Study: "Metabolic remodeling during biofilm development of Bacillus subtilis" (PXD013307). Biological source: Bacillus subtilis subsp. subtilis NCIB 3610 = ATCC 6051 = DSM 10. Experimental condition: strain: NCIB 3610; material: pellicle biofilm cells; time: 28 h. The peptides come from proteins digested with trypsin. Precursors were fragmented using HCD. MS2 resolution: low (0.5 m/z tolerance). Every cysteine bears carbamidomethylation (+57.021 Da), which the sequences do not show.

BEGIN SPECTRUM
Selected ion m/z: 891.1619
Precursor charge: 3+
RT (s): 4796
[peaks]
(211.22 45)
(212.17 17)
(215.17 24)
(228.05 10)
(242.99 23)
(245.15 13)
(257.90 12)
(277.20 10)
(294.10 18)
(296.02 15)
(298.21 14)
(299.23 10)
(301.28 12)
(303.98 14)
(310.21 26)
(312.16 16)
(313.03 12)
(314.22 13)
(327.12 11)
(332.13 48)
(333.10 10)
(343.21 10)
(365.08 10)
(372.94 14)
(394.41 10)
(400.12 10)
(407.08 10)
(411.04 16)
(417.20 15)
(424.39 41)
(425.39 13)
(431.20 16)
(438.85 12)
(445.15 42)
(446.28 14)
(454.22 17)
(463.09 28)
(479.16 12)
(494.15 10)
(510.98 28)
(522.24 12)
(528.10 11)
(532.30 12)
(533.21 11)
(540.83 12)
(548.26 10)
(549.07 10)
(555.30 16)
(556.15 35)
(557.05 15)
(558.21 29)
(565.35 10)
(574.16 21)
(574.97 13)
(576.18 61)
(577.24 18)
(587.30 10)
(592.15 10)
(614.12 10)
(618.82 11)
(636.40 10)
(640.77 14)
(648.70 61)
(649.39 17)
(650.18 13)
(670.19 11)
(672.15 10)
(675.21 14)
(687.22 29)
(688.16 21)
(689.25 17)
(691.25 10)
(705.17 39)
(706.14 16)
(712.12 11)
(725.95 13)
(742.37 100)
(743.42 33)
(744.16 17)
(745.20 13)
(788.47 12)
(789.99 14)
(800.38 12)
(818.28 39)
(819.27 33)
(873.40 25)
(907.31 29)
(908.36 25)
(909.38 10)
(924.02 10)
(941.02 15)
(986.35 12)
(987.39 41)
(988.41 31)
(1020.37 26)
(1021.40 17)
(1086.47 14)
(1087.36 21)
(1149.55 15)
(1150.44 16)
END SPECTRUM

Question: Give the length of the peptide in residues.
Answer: The peptide is 24 residues long.

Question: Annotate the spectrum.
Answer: {"y7": 742.37, "y12++": 648.70, "y9": 987.39, "b7": 818.28, "b6": 705.17, "b5-H2O": 556.15, "y7 isotope": 743.42, "y9 isotope": 988.41, "b6-H2O": 687.22, "y8": 873.40, "b2": 242.99, "b5": 574.16, "b4": 411.04, "y4": 431.20, "b6 isotope": 706.14, "b5-H2O isotope": 557.05, "y10": 1086.47, "y5": 532.30, "b9": 986.35}

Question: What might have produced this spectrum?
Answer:
#1 ELPAYMIPAYLIPLVNMPLTLNGK, 0.99

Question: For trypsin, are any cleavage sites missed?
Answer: It has none.

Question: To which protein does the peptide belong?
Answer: Plipastatin synthase subunit A (ppsA, P39845), residues 1965 to 1988.